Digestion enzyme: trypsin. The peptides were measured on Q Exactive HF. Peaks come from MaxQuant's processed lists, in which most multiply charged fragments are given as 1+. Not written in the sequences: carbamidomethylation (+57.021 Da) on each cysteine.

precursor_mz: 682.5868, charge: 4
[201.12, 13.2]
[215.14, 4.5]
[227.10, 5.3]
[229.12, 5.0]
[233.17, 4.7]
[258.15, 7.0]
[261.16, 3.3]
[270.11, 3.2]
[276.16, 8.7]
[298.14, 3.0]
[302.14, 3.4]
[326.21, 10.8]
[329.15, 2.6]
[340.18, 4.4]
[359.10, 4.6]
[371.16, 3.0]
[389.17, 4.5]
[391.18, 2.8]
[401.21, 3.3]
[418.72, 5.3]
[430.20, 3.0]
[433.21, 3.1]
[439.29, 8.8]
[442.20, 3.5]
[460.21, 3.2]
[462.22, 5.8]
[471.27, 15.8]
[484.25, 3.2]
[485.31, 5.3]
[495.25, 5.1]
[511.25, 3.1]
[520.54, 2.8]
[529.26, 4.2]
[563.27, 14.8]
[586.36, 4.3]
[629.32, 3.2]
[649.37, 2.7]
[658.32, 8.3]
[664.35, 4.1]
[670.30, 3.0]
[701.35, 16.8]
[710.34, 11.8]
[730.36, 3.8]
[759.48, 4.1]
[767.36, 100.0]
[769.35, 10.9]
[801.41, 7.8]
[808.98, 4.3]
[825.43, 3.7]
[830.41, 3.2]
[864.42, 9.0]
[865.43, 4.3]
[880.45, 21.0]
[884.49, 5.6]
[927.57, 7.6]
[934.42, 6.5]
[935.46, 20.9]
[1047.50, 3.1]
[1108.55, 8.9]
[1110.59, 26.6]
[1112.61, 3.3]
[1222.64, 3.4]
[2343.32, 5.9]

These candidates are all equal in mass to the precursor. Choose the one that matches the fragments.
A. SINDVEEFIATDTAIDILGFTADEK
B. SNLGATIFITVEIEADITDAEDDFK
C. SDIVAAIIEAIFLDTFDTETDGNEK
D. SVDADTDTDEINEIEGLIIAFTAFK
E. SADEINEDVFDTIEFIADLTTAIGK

Answer: A, SINDVEEFIATDTAIDILGFTADEK. The b and y ion matches total 14 for A, 0 for B, 1 for C, 0 for D and 0 for E.

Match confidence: 99%
Marked peaks: 201.12 is b2, 229.12 is int. VE, 233.17 is int. FI-CO, 258.15 is y2-H2O, 261.16 is int. FI, 276.16 is y2, 298.14 is b3-NH3, 329.15 is int. NDV, 389.17 is int. ATDT, 391.18 is y3, 430.20 is b4, 462.22 is y4, 511.25 is b5-H2O, 529.26 is b5, 563.27 is y5, 658.32 is b6, 710.34 is y6, 767.36 is y7, 880.45 is y8, 934.42 is b8, 1047.50 is b9, 1108.55 is y10